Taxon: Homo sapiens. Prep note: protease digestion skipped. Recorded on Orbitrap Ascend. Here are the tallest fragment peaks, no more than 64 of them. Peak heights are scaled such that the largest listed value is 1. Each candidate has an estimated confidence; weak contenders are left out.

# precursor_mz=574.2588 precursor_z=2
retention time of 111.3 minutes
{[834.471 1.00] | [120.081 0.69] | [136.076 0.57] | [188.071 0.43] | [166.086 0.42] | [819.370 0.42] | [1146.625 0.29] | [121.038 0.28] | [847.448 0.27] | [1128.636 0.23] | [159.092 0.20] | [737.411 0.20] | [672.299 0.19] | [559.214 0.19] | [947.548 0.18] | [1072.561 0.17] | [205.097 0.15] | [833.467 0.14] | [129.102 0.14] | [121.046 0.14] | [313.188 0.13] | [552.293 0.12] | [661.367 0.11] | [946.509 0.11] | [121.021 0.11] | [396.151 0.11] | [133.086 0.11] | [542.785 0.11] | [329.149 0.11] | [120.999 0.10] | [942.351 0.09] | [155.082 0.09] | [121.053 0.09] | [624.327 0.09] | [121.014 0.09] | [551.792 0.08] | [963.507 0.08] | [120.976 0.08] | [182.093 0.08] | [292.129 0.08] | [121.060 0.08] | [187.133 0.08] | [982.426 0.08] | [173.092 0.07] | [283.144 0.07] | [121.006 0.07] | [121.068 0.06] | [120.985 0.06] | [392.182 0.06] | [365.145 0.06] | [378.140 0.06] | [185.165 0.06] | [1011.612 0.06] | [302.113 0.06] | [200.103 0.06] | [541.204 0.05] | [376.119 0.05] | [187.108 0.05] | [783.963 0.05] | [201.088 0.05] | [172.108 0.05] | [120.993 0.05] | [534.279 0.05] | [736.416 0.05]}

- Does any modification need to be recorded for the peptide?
  None.

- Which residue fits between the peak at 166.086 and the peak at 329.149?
  Subtraction gives 163.063, which matches the residue mass of tyrosine (Y) (163.063).

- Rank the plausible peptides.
  EEHYIFYF
Est. probability: 99%

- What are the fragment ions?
  immonium F 120.081; immonium Y 136.076; y1 166.086; b6 819.370; b5 672.299; b4 559.214; b3 396.151; y2 329.149; b7 982.426; b3-H2O 378.140; b4-H2O 541.204
Probably co-isolated: EAVWRLPEF, 2+, precursor 573.80. Ions: b2 201.088; y3 392.182; y5 661.367; y6 847.448; y7 946.509